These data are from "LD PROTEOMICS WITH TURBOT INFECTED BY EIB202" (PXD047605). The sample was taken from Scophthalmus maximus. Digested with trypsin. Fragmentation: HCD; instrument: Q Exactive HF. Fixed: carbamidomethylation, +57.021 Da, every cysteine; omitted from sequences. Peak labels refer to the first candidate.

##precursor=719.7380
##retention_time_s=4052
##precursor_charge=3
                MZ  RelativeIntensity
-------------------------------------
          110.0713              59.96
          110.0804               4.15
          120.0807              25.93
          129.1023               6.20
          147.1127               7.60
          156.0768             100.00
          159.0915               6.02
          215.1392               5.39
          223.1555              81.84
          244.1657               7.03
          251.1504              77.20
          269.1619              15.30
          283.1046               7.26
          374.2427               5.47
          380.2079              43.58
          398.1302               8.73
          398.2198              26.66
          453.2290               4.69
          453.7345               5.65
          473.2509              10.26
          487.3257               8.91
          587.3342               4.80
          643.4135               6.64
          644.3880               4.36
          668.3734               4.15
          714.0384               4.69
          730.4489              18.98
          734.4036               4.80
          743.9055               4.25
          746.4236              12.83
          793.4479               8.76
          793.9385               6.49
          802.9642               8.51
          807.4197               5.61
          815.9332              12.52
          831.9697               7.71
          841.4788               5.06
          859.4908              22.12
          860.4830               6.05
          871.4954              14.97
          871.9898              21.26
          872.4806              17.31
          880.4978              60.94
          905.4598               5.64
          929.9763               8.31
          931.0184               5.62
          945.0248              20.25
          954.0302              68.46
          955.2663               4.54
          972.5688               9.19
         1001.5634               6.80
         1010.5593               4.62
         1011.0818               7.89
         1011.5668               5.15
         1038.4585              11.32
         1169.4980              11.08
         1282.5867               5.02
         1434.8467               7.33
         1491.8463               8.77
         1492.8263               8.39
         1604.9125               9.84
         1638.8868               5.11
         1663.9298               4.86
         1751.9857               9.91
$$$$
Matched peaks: y1 = 156.08 | y2 = 269.16 | y4 = 473.25 | y15²⁺ = 831.97 | y16²⁺ = 880.50 | y16³⁺ = 587.33 | y17²⁺ = 954.03 | b2 = 251.15 | b3 = 398.22 | b13²⁺ = 743.91 | b14²⁺ = 793.45 | b16²⁺ = 871.50 | b17²⁺ = 945.02 | b18²⁺ = 1001.56 | y16-NH3²⁺ = 871.99 | b3-H2O = 380.21 | a2 = 223.16 | internal TL = 215.14 | H immonium = 110.07 | F immonium = 120.08
Possible peptides:
1. HIFPPNLERPTLAVVGFIH, very strong, 99%
Monoisotopic mass: 2156.1895 Da; Share of listed intensity explained: 66%; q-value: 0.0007; Measured neutral mass: 2156.192 Da; Cleavage: one end was not made by the enzyme; Residues whose order the peaks leave open: H1-I2, P5-A13